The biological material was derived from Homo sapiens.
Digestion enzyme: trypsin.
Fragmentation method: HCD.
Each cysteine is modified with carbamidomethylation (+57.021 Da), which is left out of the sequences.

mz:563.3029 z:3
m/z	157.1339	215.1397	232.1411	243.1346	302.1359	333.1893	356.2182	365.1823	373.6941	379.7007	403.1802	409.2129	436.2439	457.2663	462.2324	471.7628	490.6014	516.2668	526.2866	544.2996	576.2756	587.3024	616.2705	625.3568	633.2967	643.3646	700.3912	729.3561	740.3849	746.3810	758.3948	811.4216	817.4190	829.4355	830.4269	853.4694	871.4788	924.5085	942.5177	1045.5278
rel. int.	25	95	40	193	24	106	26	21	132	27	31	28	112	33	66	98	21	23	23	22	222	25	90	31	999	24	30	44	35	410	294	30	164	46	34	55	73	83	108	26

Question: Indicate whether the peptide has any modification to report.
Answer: No, there is none to report.

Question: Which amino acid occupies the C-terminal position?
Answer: The residue is arginine (R).

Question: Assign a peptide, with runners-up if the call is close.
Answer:
- IEITSVDLALGNETGR: firm

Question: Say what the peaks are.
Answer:
232.1411,y2
333.1893,y3
462.2324,y4
576.2756,y5
633.2967,y6
746.3810,y7
373.6941,y7 2+
817.4190,y8
409.2129,y8 2+
1045.5278,y10
243.1346,b2
356.2182,b3
457.2663,b4
544.2996,b5
643.3646,b6
758.3948,b7
871.4788,b8
942.5177,b9
616.2705,y6-NH3
729.3561,y7-NH3
365.1823,y7-NH3 2+
526.2866,b5-H2O
625.3568,b6-H2O
740.3849,b7-H2O
853.4694,b8-H2O
924.5085,b9-H2O
215.1397,a2
302.1359,internal SVD
403.1802,internal TSVD

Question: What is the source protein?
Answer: Trafficking protein particle complex subunit 11 (TRAPPC11, Q7Z392), residues 682 to 697.